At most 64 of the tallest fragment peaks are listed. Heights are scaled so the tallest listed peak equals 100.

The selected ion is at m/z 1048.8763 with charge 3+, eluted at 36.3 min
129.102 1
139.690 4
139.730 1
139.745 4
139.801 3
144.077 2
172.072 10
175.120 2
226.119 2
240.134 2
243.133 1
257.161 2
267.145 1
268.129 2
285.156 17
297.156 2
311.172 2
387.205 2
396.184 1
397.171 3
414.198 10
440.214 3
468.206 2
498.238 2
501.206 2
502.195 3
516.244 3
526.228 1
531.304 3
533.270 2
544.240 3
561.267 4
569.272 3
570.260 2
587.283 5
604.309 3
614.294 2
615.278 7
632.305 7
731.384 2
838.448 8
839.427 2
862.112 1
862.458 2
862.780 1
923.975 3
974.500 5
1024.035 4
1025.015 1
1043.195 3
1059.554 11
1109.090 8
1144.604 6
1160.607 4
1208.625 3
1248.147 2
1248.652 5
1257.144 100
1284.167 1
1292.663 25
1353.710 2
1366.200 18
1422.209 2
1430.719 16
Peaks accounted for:
ion	m/z
y1+ +R	175.120
y4+ +GWL	531.304
y6+ +AE	731.384
y10+	1160.607
y17++	923.975
y18++ +T	974.500
y19++ +V	1024.035
y20++ +A	1059.554
y21++ +V	1109.090
y22++ +A	1144.604
y23++ +Q	1208.625
y26++ +FAP	1366.200
b2+ +NG	172.072
b3+ +L	285.156
b4+ +E	414.198
b5+ +F	561.267
b6+ +A	632.305
y24-H2O++	1248.147
y24-NH3++	1248.652
y25-NH3++	1284.167
y27-NH3++	1422.209
b3-H2O+	267.145
b3-NH3+	268.129
b4-H2O+	396.184
b4-NH3+	397.171
b5-NH3+	544.240
b6-H2O+	614.294
b6-NH3+	615.278
a2+	144.077
a3+	257.161
a5+	533.270
a6+	604.309
precursor-NH3+++	1043.195
int(PQ)	226.119
int(LE)	243.133
int(APQ)	297.156
Peptide candidates:
* NGLEFAPQAVAVTGTGSRLDKTAEAEGWLR, 99%
Mods: none; Chemical formula: C137H218N40O45; Explained intensity: 45%; Backbone bonds with an ion: 16 of 29; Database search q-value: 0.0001; Observed mass: 3143.607 Da

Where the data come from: Sample origin: Akkermansia muciniphila ATCC BAA-835. Cell pellets lysed by sonication in Tris buffer, proteins reduced, alkylated and trypsin digested; peptides analysed by nanoLC-MS/MS on an nLC1000 with an Orbitrap Exploris 480. The sample: strain: MucT (ATCC BAA-835); material: cells; medium: basal medium; treatment: vehicle control; time: 12 h. Enzyme used for proteolysis: trypsin. Spectra were acquired by HCD fragmentation; the instrument was Orbitrap Exploris 480.